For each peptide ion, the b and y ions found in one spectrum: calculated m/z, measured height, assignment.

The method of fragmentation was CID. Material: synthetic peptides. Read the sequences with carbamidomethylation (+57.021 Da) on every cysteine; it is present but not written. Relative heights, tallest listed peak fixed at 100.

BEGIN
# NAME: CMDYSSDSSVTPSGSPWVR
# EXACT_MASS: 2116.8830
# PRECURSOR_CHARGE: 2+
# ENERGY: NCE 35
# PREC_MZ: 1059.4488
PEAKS
1943.779 | 4 b18
1844.710 | 1 b17
1826.819 | 2 y17
1711.792 | 2 y16
1658.631 | 1 b16
1561.578 | 8 b15
1548.729 | 7 y15
1461.697 | 6 y14
1417.525 | 3 b13
1374.665 | 3 y13
1330.493 | 1 b12
1259.638 | 10 y12
1233.440 | 27 b11
1172.606 | 6 y11
1132.392 | 16 b10
1085.574 | 8 y10
1033.324 | 2 b9
986.505 | 75 y9
979.433 | 2 y18^2
946.292 | 6 b8
885.458 | 100 y8
859.260 | 9 b7
856.400 | 1 y16^2
788.405 | 1 y7
744.233 | 2 b6
731.352 | 1 y14^2
701.373 | 8 y6
657.201 | 5 b5
644.352 | 4 y5
630.323 | 2 y12^2
586.807 | 1 y11^2
570.169 | 3 b4
557.319 | 15 y4
543.291 | 1 y10^2
493.756 | 1 y9^2
460.267 | 1 y3
407.105 | 6 b3
END

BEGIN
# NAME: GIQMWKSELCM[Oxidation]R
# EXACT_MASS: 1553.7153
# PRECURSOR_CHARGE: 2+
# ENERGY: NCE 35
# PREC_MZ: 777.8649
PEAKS
1384.617 | 2 y10
1380.611 | 3 b11
1256.558 | 15 y9
1233.575 | 2 b10
1125.518 | 100 y8
1073.545 | 9 b9
960.461 | 12 b8
939.439 | 43 y7
831.418 | 6 b7
811.344 | 70 y6
749.354 | 10 y11^2
744.386 | 3 b6
724.312 | 19 y5
692.812 | 27 y10^2
690.809 | 2 b11^2
628.783 | 12 y9^2
617.291 | 8 b10^2
616.291 | 30 b5
595.269 | 14 y4
563.263 | 7 y8^2
537.276 | 1 b9^2
482.185 | 10 y3
470.223 | 3 y7^2
430.212 | 15 b4
416.213 | 1 b7^2
406.175 | 1 y6^2
322.154 | 4 y2
299.171 | 20 b3
END

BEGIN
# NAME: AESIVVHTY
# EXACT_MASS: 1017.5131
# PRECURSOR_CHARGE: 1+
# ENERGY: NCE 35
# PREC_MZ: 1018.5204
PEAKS
947.483 | 1 y8
837.446 | 100 b8
818.441 | 17 y7
736.399 | 67 b7
731.409 | 3 y6
618.325 | 12 y5
599.340 | 6 b6
519.256 | 14 y4
500.271 | 8 b5
420.188 | 43 y3
401.203 | 2 b4
283.129 | 1 y2
END

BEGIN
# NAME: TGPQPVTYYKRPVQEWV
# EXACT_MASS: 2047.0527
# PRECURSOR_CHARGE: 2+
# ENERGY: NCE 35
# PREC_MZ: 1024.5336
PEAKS
1792.938 | 2 y14
1744.902 | 1 b15
1664.880 | 38 y13
1615.859 | 3 b14
1567.827 | 4 y12
1487.801 | 12 b13
1468.758 | 43 y11
1388.732 | 1 b12
1367.711 | 23 y10
1291.679 | 39 b11
1204.647 | 40 y9
1135.578 | 13 b10
1041.584 | 18 y8
1007.483 | 100 b9
965.994 | 54 b16^2
945.499 | 64 y15^2
913.489 | 50 y7
872.954 | 48 b15^2
844.420 | 17 b8
832.943 | 57 y13^2
808.433 | 33 b14^2
784.417 | 2 y12^2
757.388 | 55 y6
744.404 | 8 b13^2
684.359 | 4 y10^2
681.357 | 7 b7
660.335 | 24 y5
646.343 | 19 b11^2
580.309 | 9 b6
568.293 | 2 b10^2
561.267 | 9 y4
521.296 | 9 y8^2
481.241 | 10 b5
433.208 | 4 y3
384.188 | 16 b4
END

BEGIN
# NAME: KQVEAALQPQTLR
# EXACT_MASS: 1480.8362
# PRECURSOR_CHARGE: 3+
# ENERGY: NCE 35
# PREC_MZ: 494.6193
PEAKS
926.542 | 1 y8
868.489 | 19 b8
855.505 | 1 y7
742.421 | 7 y6
740.430 | 12 b7
677.378 | 4 y12^2
654.370 | 2 b12^2
627.346 | 33 b6
614.362 | 100 y5
613.349 | 3 y11^2
597.828 | 2 b11^2
563.814 | 1 y10^2
556.309 | 4 b5
547.304 | 2 b10^2
517.309 | 2 y4
499.293 | 1 y9^2
485.272 | 5 b4
483.274 | 3 b9^2
463.775 | 1 y8^2
434.748 | 48 b8^2
428.256 | 4 y7^2
389.251 | 4 y3
371.714 | 7 y6^2
370.719 | 48 b7^2
356.229 | 8 b3
314.177 | 4 b6^2
307.685 | 56 y5^2
288.203 | 1 y2
278.658 | 1 b5^2
259.158 | 1 y4^2
257.161 | 1 b2
243.140 | 1 b4^2
195.129 | 1 y3^2
175.119 | 1 y1
END

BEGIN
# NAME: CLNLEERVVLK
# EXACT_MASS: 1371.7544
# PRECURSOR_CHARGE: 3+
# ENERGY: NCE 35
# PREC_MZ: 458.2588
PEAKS
1113.572 | 1 b9
1014.504 | 1 b8
985.604 | 1 y8
915.435 | 1 b7
872.520 | 1 y7
759.334 | 1 b6
743.477 | 1 y6
630.292 | 11 b5
614.435 | 6 y5
613.832 | 5 b10^2
606.869 | 16 y10^2
557.290 | 3 b9^2
550.327 | 100 y9^2
507.755 | 5 b8^2
501.249 | 3 b4
493.306 | 14 y8^2
436.764 | 17 y7^2
388.165 | 3 b3
372.242 | 24 y6^2
359.265 | 3 y3
307.721 | 3 y5^2
274.122 | 6 b2
260.197 | 3 y2
180.136 | 1 y3^2
147.113 | 3 y1
END